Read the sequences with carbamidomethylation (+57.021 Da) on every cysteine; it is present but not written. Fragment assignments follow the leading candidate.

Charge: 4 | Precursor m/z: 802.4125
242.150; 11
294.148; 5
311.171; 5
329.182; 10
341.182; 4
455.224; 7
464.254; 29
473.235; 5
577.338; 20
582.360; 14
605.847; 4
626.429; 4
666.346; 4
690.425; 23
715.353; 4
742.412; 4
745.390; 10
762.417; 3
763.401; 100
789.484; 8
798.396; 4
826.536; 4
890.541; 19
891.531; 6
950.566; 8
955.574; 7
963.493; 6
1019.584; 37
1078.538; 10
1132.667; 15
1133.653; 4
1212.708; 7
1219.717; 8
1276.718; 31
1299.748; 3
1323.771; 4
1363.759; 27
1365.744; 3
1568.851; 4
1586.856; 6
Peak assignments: y6 666.346 | y7 763.401 | y10 1078.538 | b5^2+ 242.150 | b6 582.360 | b10 950.566 | b12^2+ 605.847 | b13 1323.771 | int. PSGV 341.182
Best match: KLPSGVPASLLM[+15.9949]LYADNNDIDSIPN[+0.9840]GYLAK
Match confidence: 80%
Neutral mass: 3205.621 Da

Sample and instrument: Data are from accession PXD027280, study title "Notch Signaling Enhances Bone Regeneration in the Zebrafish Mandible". The origin of the sample is Danio rerio. Protease used: trypsin. The mass spectrometer was Q Exactive HF. These are deconvoluted peaks, so an ion of higher charge, the precursor included, can appear at its 1+ m/z.